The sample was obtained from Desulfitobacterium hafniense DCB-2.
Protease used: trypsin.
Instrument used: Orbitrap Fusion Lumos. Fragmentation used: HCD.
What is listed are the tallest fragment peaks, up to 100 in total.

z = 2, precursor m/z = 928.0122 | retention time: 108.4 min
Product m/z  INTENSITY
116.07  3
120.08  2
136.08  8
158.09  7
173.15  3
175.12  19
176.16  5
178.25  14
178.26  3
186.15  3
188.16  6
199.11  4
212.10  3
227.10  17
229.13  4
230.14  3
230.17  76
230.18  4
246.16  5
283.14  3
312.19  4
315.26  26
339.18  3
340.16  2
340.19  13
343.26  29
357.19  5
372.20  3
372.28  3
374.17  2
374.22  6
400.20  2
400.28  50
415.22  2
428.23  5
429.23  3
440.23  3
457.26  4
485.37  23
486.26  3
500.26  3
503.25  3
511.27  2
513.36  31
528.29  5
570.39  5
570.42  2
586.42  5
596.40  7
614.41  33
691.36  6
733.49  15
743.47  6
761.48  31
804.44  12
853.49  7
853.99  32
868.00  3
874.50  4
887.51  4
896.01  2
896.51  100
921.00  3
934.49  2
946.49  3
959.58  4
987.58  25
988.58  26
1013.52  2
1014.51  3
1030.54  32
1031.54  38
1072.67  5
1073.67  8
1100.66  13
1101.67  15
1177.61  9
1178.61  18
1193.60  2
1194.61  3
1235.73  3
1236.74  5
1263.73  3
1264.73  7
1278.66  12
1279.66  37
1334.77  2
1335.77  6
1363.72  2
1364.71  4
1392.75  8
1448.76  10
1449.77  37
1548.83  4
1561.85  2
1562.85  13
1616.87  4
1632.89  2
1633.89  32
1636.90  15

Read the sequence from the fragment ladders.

The neutral mass calculated from the precursor m/z 928.0122 and charge 2+ is 1854.010 Da.

y ladder (C-terminus first), start = water + proton (19.018):
y1 175.12: +156.10 = R
y2 246.16: +71.04 = A
y3 374.22: +128.06 = Q
Last y ion to whole peptide (MH+): 1480.80 = unidentified residues

b series, N-terminal residue first, counted from a proton (1.007):
b1 343.26: +342.25 = L/I with the terminal +229.16
b2 400.28: +57.02 = G
b3 513.36: +113.08 = L/I
b4 614.41: +101.05 = T
b5 761.48: +147.07 = F
b7 987.58: +226.10 = perhaps E + P (order unknown)
b8 1100.66: +113.08 = L/I
b9 1263.73: +163.07 = Y
b10 1334.77: +71.04 = A

Given the precursor mass, the b ion at 1334.77 and the y ion at 374.22 break bonds that are 147.03 apart: M(+15.99)

Result: (tmt)-LGLTF[gap 226.10]LYAM(ox)QAR, incomplete where a mass is shown. Leu and Ile weigh the same, so both are written L.

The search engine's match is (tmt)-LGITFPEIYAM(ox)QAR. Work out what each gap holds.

226.10 = PE (calculated 226.095)
The peptide's calculated mass is 1853.991 Da.

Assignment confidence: 99%
What each peak is: {"120.08": "Imm-F", "136.08": "Imm-Y", "158.09": "y1-17", "175.12": "y1", "229.13": "y2-17", "230.17": "intact tag", "246.16": "y2", "315.26": "a1", "340.19": "int. PEI", "343.26": "b1", "357.19": "y3-17", "372.28": "a2", "374.17": "int. FPE", "374.22": "y3", "400.28": "b2", "457.26": "y4-64", "485.37": "a3", "503.25": "int. PEIY", "513.36": "b3", "528.29": "y5-64", "586.42": "a4", "596.40": "b4-18", "614.41": "b4", "691.36": "y6-64", "733.49": "a5", "743.47": "b5-18", "761.48": "b5", "804.44": "y7-64", "896.01": "precursor-64^2", "959.58": "a7", "987.58": "b7", "988.58": "b7+i", "1030.54": "y9-64", "1031.54": "y9-64+i", "1072.67": "a8", "1100.66": "b8", "1101.67": "b8+i", "1177.61": "y10-64", "1235.73": "a9", "1263.73": "b9", "1278.66": "y11-64", "1334.77": "b10", "1448.76": "y13-64"}